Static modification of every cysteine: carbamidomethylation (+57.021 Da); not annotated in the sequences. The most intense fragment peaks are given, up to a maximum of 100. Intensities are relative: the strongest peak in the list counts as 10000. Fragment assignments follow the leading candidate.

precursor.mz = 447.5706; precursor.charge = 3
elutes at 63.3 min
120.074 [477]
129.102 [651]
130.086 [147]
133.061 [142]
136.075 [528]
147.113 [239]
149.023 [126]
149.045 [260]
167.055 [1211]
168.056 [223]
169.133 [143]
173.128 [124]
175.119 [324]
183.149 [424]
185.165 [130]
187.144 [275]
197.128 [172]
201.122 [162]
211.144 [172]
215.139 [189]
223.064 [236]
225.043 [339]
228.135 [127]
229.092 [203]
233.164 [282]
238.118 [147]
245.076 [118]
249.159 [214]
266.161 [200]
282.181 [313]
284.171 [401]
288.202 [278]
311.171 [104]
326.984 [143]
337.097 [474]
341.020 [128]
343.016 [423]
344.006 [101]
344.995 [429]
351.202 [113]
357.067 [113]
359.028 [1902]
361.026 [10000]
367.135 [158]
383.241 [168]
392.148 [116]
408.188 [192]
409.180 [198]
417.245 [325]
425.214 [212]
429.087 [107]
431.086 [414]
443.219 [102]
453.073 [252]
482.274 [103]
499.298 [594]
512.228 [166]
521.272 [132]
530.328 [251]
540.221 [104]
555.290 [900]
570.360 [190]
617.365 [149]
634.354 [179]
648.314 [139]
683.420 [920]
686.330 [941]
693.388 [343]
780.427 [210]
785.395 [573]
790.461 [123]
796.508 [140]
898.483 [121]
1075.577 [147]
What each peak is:
y1-H2O	129.102
y1-NH3	130.086
y1	147.113
b2	229.092
y2-H2O	266.161
y2	284.171
y3	383.241
b4-H2O	425.214
b4	443.219
y5	555.290
y6	686.330
y7	785.395
y8	898.483
Sequence: NNLTIVMGDVHK
ID confidence: highly likely
Modified residues: none | Molecular formula: C57H97N17O18S | Monoisotopic mass: 1339.6918 Da | Share of listed intensity explained: 15% | Bond coverage: 8 of 11 | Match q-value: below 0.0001 | Residues the ladder does not order: L3-T4, G8-D9

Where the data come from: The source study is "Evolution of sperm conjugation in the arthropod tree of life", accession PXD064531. Spermatostyles microdissected from seminal vesicles, sperm removed, solubilised in Laemmli buffer, separated by SDS-PAGE into 4 slices, in-gel trypsin digestion; nanoLC C18 90 min gradient on Orbitrap Fusion Lumos, data-dependent top-20 CID MS/MS. Recorded for this sample: organism: Cuerna striata; material: spermatostyles (pooled from several males); extract: SDS-PAGE gel slice, in-gel tryptic digest; fraction: gel slice 2. Digestion was done with trypsin. Analysis was carried out on Orbitrap Fusion Lumos.